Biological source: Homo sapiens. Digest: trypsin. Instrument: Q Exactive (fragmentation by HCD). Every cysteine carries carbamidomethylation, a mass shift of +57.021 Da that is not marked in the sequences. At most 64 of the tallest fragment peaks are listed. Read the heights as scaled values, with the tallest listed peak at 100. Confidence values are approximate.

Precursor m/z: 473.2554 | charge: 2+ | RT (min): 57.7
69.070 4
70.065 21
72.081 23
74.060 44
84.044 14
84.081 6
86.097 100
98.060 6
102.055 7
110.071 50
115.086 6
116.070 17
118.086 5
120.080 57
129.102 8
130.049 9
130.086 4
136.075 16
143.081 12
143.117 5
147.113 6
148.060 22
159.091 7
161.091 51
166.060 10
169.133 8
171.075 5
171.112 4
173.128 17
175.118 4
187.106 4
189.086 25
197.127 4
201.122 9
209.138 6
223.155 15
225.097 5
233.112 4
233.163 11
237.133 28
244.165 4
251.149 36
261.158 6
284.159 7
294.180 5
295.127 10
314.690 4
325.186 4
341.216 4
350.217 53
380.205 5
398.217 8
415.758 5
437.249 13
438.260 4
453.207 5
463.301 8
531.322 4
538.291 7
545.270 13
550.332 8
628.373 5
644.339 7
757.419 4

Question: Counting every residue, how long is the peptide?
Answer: A total of 8 residues.

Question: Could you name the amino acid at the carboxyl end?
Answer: Glutamate (E).

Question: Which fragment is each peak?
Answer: 86.097: imm. L/I, 120.080: imm. F, 350.217: IVH internal, 161.091: a2, 110.071: imm. H, 74.060: a1, 251.149: HL internal, 237.133: VH internal, 189.086: b2, 72.081: imm. V, 148.060: y1, 173.128: SI-CO internal, 223.155: HL-CO internal, 84.044: imm. E-H2O, 545.270: y4, 437.249: SIVH internal, 233.163: LF-CO internal, 295.127: y2, 201.122: SI internal, 130.049: y1-H2O, 463.301: IVHL internal, 398.217: HLF internal, 644.339: y5, 284.159: b3-H2O, 102.055: imm. E, 538.291: b5, 261.158: LF internal, 209.138: VH-CO internal, 171.075: b2-H2O, 757.419: y6

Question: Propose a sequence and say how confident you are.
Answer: TSIVHLFE (confidence 0.99)

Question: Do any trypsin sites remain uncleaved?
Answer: There are none.